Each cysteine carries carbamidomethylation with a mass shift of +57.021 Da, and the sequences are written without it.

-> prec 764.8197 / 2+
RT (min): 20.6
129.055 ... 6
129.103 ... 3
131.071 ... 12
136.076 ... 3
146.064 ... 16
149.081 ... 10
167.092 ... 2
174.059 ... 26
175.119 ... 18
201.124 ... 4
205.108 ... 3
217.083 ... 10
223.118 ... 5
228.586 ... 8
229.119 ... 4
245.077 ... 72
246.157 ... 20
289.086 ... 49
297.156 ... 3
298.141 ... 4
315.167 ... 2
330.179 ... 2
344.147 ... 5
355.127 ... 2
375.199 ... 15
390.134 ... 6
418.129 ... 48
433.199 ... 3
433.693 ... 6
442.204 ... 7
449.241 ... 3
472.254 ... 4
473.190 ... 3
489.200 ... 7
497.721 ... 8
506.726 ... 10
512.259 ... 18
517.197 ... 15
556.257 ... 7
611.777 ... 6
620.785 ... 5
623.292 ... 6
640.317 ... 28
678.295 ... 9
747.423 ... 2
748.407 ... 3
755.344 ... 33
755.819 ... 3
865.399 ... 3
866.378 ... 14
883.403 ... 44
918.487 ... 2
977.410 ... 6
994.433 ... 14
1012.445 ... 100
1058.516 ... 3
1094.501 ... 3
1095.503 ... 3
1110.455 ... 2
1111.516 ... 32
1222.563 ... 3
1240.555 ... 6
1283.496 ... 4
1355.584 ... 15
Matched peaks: 175.119 y1, 246.157 y2, 375.199 y3, 512.259 y4, 640.317 y5, 755.344 y6, 883.403 y7, 442.204 y7^2+, 1012.445 y8, 506.726 y8^2+, 1111.516 y9, 556.257 y9^2+, 1240.555 y10, 620.785 y10^2+, 1355.584 y11, 678.295 y11^2+, 174.059 b1, 289.086 b2, 418.129 b3, 517.197 b4, 1283.496 b10, 623.292 y5-17, 865.399 y7-18, 866.378 y7-17, 433.199 y7-18^2+, 433.693 y7-17^2+, 994.433 y8-18, 497.721 y8-18^2+, 611.777 y10-18^2+, 146.064 a1, 390.134 a3, 489.200 a4, 755.819 precursor-18^2+, 201.124 int(EV-28), 217.083 int(DE-28), 229.119 int(EV), 245.077 int(DE), 344.147 int(DEV), 473.190 int(DEVE)
Putative peptide: [Acetyl]-MDEVEQDQHEAR (confidence 0.99)
Calculated mass: 1527.6260 Da
Share of listed intensity explained: 87%
Bond coverage: 11 of 11
Protein's organism: Homo sapiens
Order taken from the database: none

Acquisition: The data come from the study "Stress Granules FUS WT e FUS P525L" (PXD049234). The specimen is from Homo sapiens. Experimental condition: material: stress granule immunoprecipitate; genotype: FUS wild type; treatment: anti-GFP pull-down (GFP-G3BP1); stress: sodium arsenite 0.5 mM. Cleaved with trypsin. For these measurements the instrument was Orbitrap Exploris 480 and fragmentation was done by HCD.